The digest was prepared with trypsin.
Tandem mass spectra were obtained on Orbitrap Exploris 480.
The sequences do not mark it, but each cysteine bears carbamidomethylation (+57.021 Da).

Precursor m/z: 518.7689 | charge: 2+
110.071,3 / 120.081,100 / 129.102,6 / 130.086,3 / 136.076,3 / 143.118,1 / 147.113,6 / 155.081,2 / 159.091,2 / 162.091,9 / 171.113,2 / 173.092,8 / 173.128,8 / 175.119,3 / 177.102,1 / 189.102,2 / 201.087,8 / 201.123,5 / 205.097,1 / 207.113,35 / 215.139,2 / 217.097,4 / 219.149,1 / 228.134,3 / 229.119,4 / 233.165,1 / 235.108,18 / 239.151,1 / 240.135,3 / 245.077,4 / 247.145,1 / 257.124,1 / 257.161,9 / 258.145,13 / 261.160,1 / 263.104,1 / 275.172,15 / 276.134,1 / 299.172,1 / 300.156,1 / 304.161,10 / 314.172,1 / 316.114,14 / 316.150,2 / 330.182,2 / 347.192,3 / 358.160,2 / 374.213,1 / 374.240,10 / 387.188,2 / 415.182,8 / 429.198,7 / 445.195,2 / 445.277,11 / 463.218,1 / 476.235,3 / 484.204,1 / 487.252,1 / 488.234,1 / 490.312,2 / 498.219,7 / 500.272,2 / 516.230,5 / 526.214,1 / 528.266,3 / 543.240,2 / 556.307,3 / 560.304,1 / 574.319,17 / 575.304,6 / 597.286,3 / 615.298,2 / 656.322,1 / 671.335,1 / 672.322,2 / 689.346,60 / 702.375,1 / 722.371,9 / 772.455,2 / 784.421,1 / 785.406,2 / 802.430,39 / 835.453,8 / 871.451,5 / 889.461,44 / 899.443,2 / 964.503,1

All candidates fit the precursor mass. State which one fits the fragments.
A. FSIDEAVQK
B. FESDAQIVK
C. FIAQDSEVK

Selected: A, FSIDEAVQK.

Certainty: 0.99
Identified fragments: 147.113 y1; 275.172 y2; 374.240 y3; 445.277 y4; 574.319 y5; 689.346 y6; 802.430 y7; 889.461 y8; 235.108 b2; 463.218 b4; 129.102 y1-18; 130.086 y1-17; 257.161 y2-18; 258.145 y2-17; 556.307 y5-18; 671.335 y6-18; 672.322 y6-17; 784.421 y7-18; 785.406 y7-17; 871.451 y8-18; 217.097 b2-18; 330.182 b3-18; 207.113 a2; 143.118 internal AV-28; 171.113 internal AV; 173.128 internal SI-28; 201.123 internal SI; 228.134 internal VQ; 229.119 internal ID; 245.077 internal DE; 299.172 internal AVQ; 300.156 internal EAV; 316.114 internal DEA; 316.150 internal SID; 358.160 internal IDE; 415.182 internal DEAV; 429.198 internal IDEA; 445.195 internal SIDE; 120.081 immonium F
Probably co-isolated: AELFVEAEK, charge 2, m/z 518.27; its peaks: 201.087 b2; 314.172 b3; 347.192 y3; 476.235 y4; 560.304 b5; 575.304 y5; 722.371 y6; 835.453 y7; 964.503 y8